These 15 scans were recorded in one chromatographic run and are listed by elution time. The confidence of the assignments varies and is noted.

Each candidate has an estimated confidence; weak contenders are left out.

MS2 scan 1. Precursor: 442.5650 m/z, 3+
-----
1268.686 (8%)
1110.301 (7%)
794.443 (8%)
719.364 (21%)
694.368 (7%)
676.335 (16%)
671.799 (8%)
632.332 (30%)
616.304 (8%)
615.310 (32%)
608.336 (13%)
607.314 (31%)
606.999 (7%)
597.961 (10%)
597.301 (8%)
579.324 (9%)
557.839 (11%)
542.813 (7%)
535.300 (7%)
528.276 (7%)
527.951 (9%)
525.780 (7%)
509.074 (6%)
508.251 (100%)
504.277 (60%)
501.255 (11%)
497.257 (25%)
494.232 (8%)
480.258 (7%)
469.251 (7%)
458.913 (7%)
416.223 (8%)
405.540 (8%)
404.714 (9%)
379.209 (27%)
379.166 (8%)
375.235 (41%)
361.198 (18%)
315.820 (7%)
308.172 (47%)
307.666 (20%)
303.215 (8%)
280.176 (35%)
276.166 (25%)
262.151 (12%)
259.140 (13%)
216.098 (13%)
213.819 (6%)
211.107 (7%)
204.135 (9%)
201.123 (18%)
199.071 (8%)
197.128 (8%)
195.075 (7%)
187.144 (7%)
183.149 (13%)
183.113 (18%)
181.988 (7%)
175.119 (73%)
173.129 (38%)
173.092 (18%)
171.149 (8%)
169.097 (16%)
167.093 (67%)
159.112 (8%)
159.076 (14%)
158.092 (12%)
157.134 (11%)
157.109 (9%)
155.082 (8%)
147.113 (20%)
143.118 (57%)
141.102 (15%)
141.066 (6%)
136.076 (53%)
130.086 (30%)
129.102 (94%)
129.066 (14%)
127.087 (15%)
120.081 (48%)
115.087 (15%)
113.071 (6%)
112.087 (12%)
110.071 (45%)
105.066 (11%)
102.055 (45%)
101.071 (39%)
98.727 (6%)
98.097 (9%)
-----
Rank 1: H(cam)IAEVSQEVTR [0.50] or (cam)-HIAEVSQEVTR [0.20]
Positional isomers that this scan does not fully resolve.
Explained peaks, assuming the first: 508.25: b_4+ | 175.12: y_1+ | 167.09: a_1+ | 504.28: y_4+ | 308.17: b_2+ | 102.06: immonium E | 110.07: immonium H | 375.24: y_3+ | 101.07: immonium Q | 173.13: internal VT-CO | 280.18: a_2+ | 615.31: y_5-NH3+ | 607.31: b_5+ | 632.33: y_5+ | 379.21: b_3+ | 276.17: y_2+ | 719.36: y_6+ | 307.67: y_5-H2O++ | 183.11: internal VT-H2O | 361.20: b_3-H2O+ | 201.12: internal VT | 676.34: b_6-H2O+ | 216.10: internal SQ | 259.14: y_2-NH3+ | 112.09: immonium R-NH3 | 158.09: y_1-NH3+ | 579.32: a_5+ | 157.11: y_1-H2O+ | 480.26: a_4+

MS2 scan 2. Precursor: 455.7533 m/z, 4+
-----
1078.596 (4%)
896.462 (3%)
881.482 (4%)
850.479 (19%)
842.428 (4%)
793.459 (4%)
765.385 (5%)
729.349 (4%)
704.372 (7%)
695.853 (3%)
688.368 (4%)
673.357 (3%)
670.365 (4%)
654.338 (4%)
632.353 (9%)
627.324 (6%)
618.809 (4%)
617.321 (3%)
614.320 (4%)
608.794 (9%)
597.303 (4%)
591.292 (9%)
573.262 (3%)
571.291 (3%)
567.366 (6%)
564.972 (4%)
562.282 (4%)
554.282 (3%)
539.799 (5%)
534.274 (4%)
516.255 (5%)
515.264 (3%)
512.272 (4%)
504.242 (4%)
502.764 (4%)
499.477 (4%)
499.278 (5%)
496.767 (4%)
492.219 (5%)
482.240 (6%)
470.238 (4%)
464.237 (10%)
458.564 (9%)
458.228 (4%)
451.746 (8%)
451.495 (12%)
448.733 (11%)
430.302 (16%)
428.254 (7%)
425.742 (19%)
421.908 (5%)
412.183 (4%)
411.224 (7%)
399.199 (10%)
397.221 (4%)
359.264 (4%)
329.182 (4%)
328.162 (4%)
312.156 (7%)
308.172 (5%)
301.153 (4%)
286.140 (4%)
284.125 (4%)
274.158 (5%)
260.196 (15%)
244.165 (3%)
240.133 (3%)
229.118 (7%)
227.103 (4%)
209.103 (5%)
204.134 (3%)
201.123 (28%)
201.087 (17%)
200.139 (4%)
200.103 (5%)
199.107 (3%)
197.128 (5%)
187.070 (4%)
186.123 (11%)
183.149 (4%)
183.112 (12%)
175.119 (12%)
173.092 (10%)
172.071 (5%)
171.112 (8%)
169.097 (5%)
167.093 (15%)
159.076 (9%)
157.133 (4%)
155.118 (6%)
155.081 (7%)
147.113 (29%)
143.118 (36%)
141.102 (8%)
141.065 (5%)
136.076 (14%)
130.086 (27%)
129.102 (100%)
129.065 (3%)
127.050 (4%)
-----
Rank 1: KAEVEGKDLPE(cam)HAVLK [0.70]
Explained peaks: 129.10: y_1-H2O+ | 147.11: y_1+ | 130.09: y_1-NH3+ | 425.74: y_7++ | 850.48: y_7+ | 430.30: y_4+ | 260.20: y_2+ | 451.50: parent-NH3++++ | 183.11: b_2-NH3+ | 464.24: b_12+++ | 591.29: internal PE(cam)HAV | 632.35: y_11++ | 451.75: parent-NH3++++ M+1 | 428.25: b_4+ | 312.16: b_3-NH3+ | 411.22: b_4-NH3+ | 704.37: internal PE(cam)HAVL | 567.37: y_5+ | 627.32: b_11++ | 492.22: internal PE(cam)HA | 308.17: internal HAV | 539.80: y_9++ | 421.91: y_11+++ | 359.26: y_3+ | 1078.60: y_9+ | 200.14: b_2+ | 688.37: y_12-NH3++ | 614.32: b_6+ | 301.15: internal GKD | 329.18: b_3+ | 286.14: internal VEG | 618.81: b_11-NH3++ | 695.85: b_12++

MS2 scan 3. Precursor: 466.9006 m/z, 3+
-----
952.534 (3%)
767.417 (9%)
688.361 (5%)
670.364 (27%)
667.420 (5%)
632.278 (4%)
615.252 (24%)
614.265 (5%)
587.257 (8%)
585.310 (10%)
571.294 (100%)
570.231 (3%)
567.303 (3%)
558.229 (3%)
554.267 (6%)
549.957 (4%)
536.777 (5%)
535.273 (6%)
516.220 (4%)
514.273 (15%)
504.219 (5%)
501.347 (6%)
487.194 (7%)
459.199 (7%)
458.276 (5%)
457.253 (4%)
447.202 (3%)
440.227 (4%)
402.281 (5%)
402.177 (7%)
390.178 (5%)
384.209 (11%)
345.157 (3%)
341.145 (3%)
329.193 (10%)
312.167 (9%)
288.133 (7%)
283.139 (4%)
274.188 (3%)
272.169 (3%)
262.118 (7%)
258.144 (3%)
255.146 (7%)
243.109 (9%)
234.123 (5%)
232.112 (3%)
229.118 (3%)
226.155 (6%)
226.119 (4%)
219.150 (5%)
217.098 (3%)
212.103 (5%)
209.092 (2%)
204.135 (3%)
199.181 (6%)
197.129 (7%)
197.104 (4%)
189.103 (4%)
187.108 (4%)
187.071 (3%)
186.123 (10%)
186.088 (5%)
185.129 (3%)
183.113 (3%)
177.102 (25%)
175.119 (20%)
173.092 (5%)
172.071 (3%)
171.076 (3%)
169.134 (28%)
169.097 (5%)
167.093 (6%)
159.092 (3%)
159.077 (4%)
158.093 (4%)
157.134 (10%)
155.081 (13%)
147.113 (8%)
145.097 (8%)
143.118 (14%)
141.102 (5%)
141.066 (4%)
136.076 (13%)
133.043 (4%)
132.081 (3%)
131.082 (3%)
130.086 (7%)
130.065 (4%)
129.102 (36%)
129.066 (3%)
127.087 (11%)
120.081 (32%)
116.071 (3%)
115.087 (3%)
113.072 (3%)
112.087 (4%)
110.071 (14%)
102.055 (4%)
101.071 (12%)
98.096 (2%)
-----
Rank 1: (cam)-FGQGGAGPVGGQGPR [0.70]
Explained peaks: 571.29: y_6+ | 120.08: immonium F | 169.13: internal PV-CO | 670.36: y_7+ | 177.10: a_1+ | 615.25: b_7-NH3+ | 175.12: y_1+ | 514.27: y_5+ | 155.08: internal GP | 101.07: immonium Q | 127.09: internal GP-CO | 384.21: y_8++ | 329.19: y_3+ | 312.17: y_3-NH3+ | 767.42: y_8+ | 243.11: internal GQG | 255.15: y_2-NH3+ | 262.12: b_2+ | 197.13: internal PV | 487.19: b_5-NH3+ | 554.27: y_6-NH3+ | 504.22: b_5+ | 390.18: b_3+ | 614.27: b_7-H2O+ | 234.12: a_2+ | 186.09: internal GQ | 283.14: internal QGP | 632.28: b_7+ | 457.25: y_4+ | 158.09: y_1-NH3+ | 226.12: internal AGP | 112.09: immonium R-NH3 | 440.23: y_4-NH3+ | 447.20: b_4+ | 129.07: internal GA | 558.23: b_6-NH3+ | 272.17: y_2+

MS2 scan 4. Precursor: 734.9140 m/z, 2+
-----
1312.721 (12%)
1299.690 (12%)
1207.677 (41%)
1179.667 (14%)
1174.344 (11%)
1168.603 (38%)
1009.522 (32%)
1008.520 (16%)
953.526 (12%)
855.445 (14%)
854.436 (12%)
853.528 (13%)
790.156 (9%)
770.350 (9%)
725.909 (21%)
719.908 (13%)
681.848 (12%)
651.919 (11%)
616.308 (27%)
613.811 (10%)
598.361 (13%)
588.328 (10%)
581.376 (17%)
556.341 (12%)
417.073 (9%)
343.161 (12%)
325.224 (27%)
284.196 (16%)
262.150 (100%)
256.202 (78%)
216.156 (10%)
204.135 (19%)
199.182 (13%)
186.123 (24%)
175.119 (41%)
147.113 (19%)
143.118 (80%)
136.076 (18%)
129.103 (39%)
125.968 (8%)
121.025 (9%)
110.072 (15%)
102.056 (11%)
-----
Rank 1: (cam)-LLSQVVRPQESR [0.35]
Explained peaks: 262.15: y_2+ | 143.12: a_1+ | 256.20: a_2+ | 175.12: y_1+ | 1207.68: b_10+ | 1168.60: y_10-NH3+ | 616.31: y_5+ | 725.91: parent-H2O++ | 284.20: b_2+ | 598.36: b_5+ | 853.53: b_7+ | 953.53: y_8-NH3+ | 854.44: y_7-NH3+ | 102.06: immonium E

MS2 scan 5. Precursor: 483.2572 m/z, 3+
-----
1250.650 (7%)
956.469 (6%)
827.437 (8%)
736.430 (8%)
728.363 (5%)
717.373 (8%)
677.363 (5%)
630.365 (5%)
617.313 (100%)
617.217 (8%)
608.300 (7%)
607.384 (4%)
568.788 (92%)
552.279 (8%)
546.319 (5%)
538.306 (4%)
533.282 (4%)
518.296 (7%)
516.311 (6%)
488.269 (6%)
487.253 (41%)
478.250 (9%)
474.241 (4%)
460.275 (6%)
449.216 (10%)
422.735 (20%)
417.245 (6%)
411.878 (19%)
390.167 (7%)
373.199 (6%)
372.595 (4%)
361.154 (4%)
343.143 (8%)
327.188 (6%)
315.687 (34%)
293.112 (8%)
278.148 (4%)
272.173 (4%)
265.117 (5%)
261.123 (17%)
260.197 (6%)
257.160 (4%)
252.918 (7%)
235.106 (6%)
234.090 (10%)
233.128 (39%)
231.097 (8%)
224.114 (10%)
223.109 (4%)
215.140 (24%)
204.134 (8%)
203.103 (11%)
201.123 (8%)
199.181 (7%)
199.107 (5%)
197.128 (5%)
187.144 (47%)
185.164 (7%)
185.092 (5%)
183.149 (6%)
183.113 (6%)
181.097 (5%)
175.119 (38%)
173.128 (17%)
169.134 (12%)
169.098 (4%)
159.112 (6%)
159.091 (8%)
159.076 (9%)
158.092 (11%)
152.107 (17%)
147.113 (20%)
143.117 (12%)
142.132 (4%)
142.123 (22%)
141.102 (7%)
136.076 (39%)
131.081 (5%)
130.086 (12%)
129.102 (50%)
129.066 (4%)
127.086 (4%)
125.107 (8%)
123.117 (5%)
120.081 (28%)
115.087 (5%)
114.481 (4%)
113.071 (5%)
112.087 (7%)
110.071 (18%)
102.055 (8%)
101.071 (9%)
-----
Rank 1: LTPYEVDE(cam)LRR [0.70]
Explained peaks: 617.31: y_9++ | 568.79: y_8++ | 187.14: a_2+ | 487.25: y_7++ | 233.13: internal PY-CO | 136.08: immonium Y | 175.12: y_1+ | 315.69: y_4++ | 215.14: b_2+ | 422.74: y_6++ | 411.88: y_9+++ | 261.12: internal PY | 158.09: y_1-NH3+ | 478.25: y_7-H2O++ | 827.44: y_6-NH3+ | 293.11: internal YE | 102.06: immonium E | 390.17: internal PYE | 112.09: immonium R-NH3 | 373.20: y_5++ | 956.47: y_7-NH3+ | 630.37: y_4+ | 199.11: internal TP | 181.10: internal TP-H2O | 728.36: y_5-NH3+ | 197.13: b_2-H2O+ | 265.12: internal YE-CO

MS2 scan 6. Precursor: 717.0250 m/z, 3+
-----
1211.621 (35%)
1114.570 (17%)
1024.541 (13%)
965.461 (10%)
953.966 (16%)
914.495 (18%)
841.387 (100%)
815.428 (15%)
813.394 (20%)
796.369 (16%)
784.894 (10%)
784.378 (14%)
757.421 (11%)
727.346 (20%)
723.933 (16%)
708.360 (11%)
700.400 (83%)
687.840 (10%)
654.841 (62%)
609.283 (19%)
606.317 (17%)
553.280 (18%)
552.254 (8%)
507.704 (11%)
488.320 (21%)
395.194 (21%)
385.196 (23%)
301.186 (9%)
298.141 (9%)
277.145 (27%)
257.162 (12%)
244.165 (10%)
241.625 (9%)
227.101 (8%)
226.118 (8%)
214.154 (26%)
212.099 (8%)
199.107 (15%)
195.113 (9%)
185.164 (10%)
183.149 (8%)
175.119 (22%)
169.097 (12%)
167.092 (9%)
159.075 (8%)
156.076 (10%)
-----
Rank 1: (cam)-RGNPASSNPPAEVDPDTVLR [0.70]
Explained peaks: 841.39: b_8+ | 700.40: y_6+ | 654.84: y_12++ | 1211.62: y_11+ | 277.15: b_5++ | 385.20: b_3+ | 175.12: y_1+ | 395.19: internal PPAE | 488.32: y_4+ | 813.39: a_8+ | 727.35: b_7+ | 609.28: b_12-H2O++ | 553.28: b_5+ | 914.50: y_8+ | 1114.57: y_10+ | 606.32: y_11++ | 815.43: y_7+ | 169.10: internal PA | 298.14: internal PAE | 195.11: internal PP | 241.63: b_4++ | 159.08: internal AS

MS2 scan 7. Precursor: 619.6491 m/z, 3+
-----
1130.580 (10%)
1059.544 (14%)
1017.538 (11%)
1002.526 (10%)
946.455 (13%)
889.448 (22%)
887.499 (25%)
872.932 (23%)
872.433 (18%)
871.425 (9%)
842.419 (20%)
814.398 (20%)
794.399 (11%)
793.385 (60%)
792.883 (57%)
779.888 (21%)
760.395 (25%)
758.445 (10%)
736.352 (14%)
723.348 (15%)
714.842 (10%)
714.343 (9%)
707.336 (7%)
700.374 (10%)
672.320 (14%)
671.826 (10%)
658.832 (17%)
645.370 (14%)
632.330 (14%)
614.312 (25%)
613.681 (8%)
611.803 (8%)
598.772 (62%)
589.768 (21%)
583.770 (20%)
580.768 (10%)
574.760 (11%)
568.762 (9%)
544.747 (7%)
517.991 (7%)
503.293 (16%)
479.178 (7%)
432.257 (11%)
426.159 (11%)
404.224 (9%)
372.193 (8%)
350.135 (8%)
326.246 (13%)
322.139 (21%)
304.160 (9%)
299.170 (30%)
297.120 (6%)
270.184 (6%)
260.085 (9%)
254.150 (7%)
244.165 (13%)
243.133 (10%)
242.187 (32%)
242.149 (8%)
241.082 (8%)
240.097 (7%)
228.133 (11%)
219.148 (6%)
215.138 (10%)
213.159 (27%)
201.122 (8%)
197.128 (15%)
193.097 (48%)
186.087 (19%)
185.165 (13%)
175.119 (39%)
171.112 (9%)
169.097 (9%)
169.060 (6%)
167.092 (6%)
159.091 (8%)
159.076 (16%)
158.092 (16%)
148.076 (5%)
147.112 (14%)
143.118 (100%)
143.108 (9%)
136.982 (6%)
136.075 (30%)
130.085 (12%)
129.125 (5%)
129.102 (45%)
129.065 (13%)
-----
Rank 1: IGQLEE(cam)QLEQEAKER [0.70] or IGQLE(cam)EQLEQEAKER [0.10] or IGQLEEQLE(cam)QEAKER [0.05]
Positional isomers that this scan does not fully resolve.
Explained peaks, assuming the first: 143.12: a_2+ | 175.12: y_1+ | 299.17: b_3+ | 760.40: y_6+ | 872.93: y_14++ M+1 | 889.45: y_7+ | 779.89: y_12++ | 872.43: y_14++ | 658.83: y_10++ | 503.29: y_4+ | 158.09: y_1-NH3+ | 723.35: y_11++ | 632.33: y_5+ | 432.26: y_3+ | 1002.53: y_8+ | 714.84: y_11-NH3++ | 1130.58: y_9+ | 171.11: b_2+ | 714.34: y_11-H2O++ | 871.43: y_7-H2O+ | 304.16: y_2+ | 372.19: y_6-NH3++

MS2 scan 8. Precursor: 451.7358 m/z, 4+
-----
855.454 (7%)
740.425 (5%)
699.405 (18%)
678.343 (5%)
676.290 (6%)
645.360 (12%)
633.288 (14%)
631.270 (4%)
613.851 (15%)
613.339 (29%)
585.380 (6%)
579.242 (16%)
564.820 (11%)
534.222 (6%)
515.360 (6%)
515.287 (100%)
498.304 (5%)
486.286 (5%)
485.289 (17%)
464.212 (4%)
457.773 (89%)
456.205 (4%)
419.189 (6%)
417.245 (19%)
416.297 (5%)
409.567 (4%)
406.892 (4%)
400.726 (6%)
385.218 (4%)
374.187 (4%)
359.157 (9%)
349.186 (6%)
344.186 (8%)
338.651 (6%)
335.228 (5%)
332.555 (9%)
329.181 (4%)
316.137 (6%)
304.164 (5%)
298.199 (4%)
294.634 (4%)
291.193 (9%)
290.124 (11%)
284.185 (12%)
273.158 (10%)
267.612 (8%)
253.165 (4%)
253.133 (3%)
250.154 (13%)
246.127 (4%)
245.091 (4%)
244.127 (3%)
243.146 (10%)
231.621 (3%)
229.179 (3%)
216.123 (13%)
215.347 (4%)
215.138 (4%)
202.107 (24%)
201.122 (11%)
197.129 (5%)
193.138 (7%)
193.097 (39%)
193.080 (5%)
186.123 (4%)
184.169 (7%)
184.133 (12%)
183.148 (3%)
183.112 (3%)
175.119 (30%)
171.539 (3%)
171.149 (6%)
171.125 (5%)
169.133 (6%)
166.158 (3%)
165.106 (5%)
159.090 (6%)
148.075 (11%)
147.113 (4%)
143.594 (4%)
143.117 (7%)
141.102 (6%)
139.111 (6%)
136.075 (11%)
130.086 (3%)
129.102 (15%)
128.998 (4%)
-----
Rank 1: (cam)-YKDDPVDLRLDIER [0.55] or YK(cam)DDPVDLRLDIER [0.10]
Positional isomers that this scan does not fully resolve.
Explained peaks, assuming the first: 515.29: y_8++ | 457.77: y_7++ | 193.10: a_1+ | 175.12: y_1+ | 417.25: y_3+ | 579.24: b_4+ | 645.36: y_5+ | 290.12: b_4++ | 136.08: immonium Y | 564.82: y_9++ | 359.16: internal KDD | 169.13: internal PV-CO | 676.29: b_5+ | 338.65: b_5++ | 349.19: b_2+ | 498.30: internal DLRL | 304.16: y_2+ | 197.13: internal PV | 464.21: b_3+ | 456.21: internal KDDP | 385.22: internal DLR | 244.13: internal KD

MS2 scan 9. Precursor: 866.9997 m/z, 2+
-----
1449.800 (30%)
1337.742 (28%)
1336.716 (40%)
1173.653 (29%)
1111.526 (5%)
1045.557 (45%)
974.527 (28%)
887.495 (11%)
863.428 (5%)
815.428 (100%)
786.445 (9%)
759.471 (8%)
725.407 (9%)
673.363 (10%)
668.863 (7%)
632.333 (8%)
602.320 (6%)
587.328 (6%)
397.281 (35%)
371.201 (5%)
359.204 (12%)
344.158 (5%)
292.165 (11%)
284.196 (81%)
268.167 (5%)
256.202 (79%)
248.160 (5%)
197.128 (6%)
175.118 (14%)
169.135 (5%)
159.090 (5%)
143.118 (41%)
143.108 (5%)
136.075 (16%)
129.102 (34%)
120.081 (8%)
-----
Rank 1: (cam)-LLIYKASTLASGVPSR [0.70]
Explained peaks: 284.20: b_2+ | 256.20: a_2+ | 1045.56: y_11+ | 143.12: a_1+ | 1336.72: y_13+ | 397.28: b_3+ | 1449.80: y_14+ | 1173.65: y_12+ | 974.53: y_10+ | 136.08: immonium Y | 175.12: y_1+ | 359.20: y_3+ | 887.50: y_9+ | 292.17: internal YK | 673.36: y_7+ | 725.41: y_14++ | 786.45: y_8+ | 759.47: b_6+ | 668.86: y_13++ | 587.33: y_12++ | 602.32: y_6+ | 197.13: internal VP | 169.14: internal VP-CO

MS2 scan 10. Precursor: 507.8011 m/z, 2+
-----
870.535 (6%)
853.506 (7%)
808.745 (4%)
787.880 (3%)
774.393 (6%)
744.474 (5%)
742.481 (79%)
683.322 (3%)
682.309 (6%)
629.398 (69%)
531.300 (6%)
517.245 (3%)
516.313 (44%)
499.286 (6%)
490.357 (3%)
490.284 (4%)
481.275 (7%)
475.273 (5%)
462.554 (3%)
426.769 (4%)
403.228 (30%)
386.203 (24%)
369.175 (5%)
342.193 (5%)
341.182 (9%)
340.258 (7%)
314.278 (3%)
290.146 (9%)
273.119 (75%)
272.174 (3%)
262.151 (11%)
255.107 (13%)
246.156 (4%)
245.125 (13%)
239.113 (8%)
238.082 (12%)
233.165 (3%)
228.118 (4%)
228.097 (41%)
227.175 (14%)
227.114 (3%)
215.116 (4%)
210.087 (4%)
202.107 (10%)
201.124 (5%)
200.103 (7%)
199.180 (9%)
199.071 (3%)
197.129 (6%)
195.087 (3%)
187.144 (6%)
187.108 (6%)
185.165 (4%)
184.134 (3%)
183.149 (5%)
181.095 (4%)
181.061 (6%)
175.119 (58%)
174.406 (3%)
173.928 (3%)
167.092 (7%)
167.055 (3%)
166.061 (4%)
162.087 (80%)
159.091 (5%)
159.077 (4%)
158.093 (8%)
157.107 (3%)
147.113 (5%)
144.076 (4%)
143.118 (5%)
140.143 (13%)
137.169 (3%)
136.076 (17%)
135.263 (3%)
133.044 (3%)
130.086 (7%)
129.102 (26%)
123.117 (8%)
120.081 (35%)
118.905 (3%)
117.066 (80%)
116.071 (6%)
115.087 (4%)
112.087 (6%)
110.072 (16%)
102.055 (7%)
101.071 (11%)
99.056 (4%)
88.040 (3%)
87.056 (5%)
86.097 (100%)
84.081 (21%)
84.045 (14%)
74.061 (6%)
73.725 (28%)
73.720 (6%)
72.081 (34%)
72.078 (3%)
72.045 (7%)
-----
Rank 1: (cam)-SQLLILDR [0.80]
Explained peaks: 86.10: immonium L/I | 117.07: a_1+ | 742.48: y_6+ | 273.12: b_2+ | 629.40: y_5+ | 175.12: y_1+ | 516.31: y_4+ | 403.23: y_3+ | 386.20: b_3+ | 227.18: internal LL | 84.05: immonium Q-NH3 | 255.11: b_2-H2O+ | 245.13: a_2+ | 101.07: immonium Q | 199.18: internal LL-CO | 290.15: y_2+ | 158.09: y_1-NH3+ | 481.28: b_4-H2O+ | 340.26: internal LLI | 853.51: y_7-NH3+ | 112.09: immonium R-NH3 | 499.29: b_4+ | 870.54: y_7+ | 369.18: b_3-NH3+ | 426.77: y_7-H2O++ | 157.11: y_1-H2O+ | 88.04: immonium D

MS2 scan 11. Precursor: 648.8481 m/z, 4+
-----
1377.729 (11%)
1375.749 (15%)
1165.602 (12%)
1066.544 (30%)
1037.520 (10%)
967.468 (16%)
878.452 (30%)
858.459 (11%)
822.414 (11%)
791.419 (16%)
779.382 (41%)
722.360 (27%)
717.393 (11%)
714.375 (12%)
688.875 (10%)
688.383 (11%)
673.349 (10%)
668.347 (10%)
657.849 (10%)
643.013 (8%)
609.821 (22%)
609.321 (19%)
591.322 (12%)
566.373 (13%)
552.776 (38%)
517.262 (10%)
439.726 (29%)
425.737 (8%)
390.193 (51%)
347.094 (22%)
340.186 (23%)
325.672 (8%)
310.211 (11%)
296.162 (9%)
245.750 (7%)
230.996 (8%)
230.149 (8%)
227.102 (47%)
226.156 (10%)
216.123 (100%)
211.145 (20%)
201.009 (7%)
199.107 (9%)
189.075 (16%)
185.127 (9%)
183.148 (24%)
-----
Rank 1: GH(cam)RIEEVPELPLVVEDKVEGYK [0.15] or GHRIE(cam)EVPELPLVVEDKVEGYK [0.10]
Positional isomers that this scan does not fully resolve.
Explained peaks, assuming the first: 390.19: b_6++ | 779.38: b_6+ | 552.78: b_9++ | 878.45: b_7+ | 1066.54: y_9+ | 439.73: b_7++ | 340.19: internal PEL | 609.82: b_10++ M+1 | 609.32: b_10++ | 967.47: y_8+ | 1375.75: y_12+ | 714.38: b_12++ | 1165.60: y_10+ | 688.38: y_12++ | 310.21: internal PLV | 657.85: b_11++ | 325.67: b_5++

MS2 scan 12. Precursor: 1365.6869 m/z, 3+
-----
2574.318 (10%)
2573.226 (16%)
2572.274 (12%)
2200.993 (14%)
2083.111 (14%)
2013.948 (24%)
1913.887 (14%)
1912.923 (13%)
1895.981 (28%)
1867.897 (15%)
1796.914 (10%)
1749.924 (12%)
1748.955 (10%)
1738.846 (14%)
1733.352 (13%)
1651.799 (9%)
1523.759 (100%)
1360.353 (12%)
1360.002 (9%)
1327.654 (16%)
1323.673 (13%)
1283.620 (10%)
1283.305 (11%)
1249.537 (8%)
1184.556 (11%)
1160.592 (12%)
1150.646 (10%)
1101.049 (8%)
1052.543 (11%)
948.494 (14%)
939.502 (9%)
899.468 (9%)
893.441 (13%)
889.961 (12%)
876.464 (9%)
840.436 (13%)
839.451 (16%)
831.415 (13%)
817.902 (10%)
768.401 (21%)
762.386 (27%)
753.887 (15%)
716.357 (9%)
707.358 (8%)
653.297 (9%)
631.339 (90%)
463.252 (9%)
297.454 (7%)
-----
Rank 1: TFPSVRQSSGLYSLSSVVSVTSSSQPVTC(pam)NVAHPATNTK [0.40]
Explained peaks: 1523.76: b_14+ | 631.34: y_6+ | 1895.98: b_18+ | 762.39: b_14++ | 2013.95: y_19+ | 768.40: y_7+ | 839.45: y_8+ | 1327.65: y_12+ | 753.89: b_14-NH3++ | 1738.85: y_16+ | 948.49: b_18++ | 1912.92: y_18+ | 840.44: b_16-H2O++ | 1323.67: b_12+ | 2572.27: b_25+ | 889.96: b_17-H2O++ | 1160.59: b_11+ | 1052.54: y_10+ | 1796.91: b_17+ | 817.90: y_15-NH3++ | 1651.80: y_15+ | 463.25: y_4+ | 1360.00: parent-NH3+++ | 939.50: b_18-H2O++

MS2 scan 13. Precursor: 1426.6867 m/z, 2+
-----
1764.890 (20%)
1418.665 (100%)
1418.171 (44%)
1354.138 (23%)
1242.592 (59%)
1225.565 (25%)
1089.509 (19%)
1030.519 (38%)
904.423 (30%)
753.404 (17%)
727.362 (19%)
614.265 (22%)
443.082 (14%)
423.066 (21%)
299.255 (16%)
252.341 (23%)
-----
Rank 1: (cam)-SGAFGHLFRPDNFIFGQSGAGNNWAK [0.35]
Explained peaks: 1418.67: parent-NH3++ M+1 | 1242.59: b_11+ | 1418.17: parent-NH3++ | 1030.52: b_9+ | 904.42: y_9+ | 1225.57: b_11-NH3+ | 614.27: b_6+ | 1089.51: y_11+ | 727.36: b_7+

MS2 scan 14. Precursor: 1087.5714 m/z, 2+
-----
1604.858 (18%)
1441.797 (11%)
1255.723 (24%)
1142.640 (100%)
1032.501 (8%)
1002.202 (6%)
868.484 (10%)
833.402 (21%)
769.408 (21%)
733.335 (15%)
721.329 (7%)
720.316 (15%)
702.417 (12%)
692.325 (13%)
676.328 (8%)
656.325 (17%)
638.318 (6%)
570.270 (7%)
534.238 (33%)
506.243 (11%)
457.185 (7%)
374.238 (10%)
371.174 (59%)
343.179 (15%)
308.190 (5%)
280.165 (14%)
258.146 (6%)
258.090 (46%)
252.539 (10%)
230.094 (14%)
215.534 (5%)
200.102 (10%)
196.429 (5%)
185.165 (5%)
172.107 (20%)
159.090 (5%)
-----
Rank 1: (cam)-AAPC(cam)IYWLPLTESQIVQK [0.40]
Explained peaks: 1142.64: y_10+ | 371.17: internal PC(cam)I | 258.09: internal PC(cam) | 534.24: internal PC(cam)IY | 1255.72: y_11+ | 833.40: internal PC(cam)IYWL | 172.11: a_2+ | 1604.86: y_13+ | 656.33: internal PLTESQ | 733.34: b_6+ | 720.32: internal PC(cam)IYW | 230.09: internal PC(cam)-CO | 702.42: y_6+ | 1441.80: y_12+ | 374.24: y_3+ | 200.10: b_2+ | 1032.50: b_8+ | 570.27: b_5+ | 457.19: b_4+ | 258.15: y_2-NH3+ | 159.09: immonium W

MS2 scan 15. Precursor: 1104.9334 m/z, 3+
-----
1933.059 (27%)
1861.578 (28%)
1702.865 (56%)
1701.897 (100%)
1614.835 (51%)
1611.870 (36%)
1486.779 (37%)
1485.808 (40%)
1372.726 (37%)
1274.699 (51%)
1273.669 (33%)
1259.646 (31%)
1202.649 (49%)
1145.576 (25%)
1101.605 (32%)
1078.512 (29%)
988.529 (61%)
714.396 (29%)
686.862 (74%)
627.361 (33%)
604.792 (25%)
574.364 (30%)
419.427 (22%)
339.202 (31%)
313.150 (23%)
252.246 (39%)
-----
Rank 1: no reliable match

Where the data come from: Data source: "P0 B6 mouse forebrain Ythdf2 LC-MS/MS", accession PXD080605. Organism: Mus musculus. Experimental condition: strain: C57BL/6; material: forebrain; time: postnatal day 0; genotype: Mettl14 conditional knockout (Nestin-Cre); treatment: Ythdf2 antibody pull-down; extract: co-immunoprecipitation, in-gel digest. The proteins had been digested by trypsin. Fragmentation was carried out by HCD, with Q Exactive Plus as the instrument.